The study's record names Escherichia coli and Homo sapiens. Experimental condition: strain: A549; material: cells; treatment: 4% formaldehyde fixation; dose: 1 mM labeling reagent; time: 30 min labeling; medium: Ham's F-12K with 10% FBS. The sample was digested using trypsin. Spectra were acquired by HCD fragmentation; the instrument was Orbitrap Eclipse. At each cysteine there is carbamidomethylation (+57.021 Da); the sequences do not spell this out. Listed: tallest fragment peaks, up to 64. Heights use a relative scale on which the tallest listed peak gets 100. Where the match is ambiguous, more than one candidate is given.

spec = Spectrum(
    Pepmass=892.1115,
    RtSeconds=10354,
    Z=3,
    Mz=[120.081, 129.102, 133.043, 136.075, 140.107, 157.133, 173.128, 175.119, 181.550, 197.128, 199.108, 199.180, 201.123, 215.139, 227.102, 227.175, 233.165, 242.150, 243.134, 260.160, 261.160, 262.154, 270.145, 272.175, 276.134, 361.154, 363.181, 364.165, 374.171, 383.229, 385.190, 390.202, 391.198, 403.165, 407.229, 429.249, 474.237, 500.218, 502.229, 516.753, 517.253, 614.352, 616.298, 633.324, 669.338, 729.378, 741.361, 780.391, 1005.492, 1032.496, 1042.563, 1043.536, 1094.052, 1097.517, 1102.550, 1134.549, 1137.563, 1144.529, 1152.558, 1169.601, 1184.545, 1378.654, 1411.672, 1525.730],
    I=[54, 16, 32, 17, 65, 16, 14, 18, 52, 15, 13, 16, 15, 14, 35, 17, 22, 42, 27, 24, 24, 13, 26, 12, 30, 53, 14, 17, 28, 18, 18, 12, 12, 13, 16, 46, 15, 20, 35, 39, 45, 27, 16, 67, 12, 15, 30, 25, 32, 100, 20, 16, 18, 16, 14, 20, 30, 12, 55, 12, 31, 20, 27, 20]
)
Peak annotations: 260.160 is y2, 1032.496 is y9, 516.753 is y9^2, 201.123 is b2, 361.154 is b3, 474.237 is b4, 242.150 is y2-18, 243.134 is y2-17, 403.165 is y3-17, 502.229 is y4-17, 173.128 is a2, 429.249 is PFK[+56.0262] internal, 500.218 is PLCE internal, 741.361 is PLCELQ internal, 120.081 is imm F, 133.043 is imm C(cam), 517.253 is y9^2 13C
Candidates, best first:
* SLCIPFK[+56.0262]PLCELQPGAKCVCGK[+56.0262], probability 40%
* something unlisted, probability 60%
Measured neutral mass: 2673.313 Da